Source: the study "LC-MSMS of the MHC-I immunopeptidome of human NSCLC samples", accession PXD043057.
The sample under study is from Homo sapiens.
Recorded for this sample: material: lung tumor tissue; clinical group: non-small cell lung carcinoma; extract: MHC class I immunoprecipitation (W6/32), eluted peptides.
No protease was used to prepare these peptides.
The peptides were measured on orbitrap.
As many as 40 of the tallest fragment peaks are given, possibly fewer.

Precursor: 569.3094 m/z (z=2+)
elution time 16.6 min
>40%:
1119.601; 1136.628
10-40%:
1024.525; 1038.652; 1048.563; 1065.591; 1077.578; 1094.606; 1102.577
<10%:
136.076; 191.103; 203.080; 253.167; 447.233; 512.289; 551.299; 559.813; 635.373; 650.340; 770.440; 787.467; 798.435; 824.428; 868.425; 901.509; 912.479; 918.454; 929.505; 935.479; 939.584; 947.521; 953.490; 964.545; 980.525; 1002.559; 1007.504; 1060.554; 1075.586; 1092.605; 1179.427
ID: IRENHERAL, very likely, 90%
Modified residues: none
Molecular formula: C47H80N18O15
Precursor mass error: -0.7 ppm
Explained intensity: 12%
Backbone bonds with an ion: 4 of 8
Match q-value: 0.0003
Protein: Mannosyl-oligosaccharide 1,2-alpha-mannosidase IA (MAN1A1, P33908)
Position in protein: 124-132
Species: Homo sapiens
Precursor neutral mass: 1136.604 Da
Order not shown by the fragments: E3-H5, E6-R7, A8-L9
Fragment annotation:
1024.525  y8+
918.454  b7-NH3+
1007.504  y8-NH3+
868.425  y7+
935.479  b7+
253.167  b2-NH3+
650.340  b5+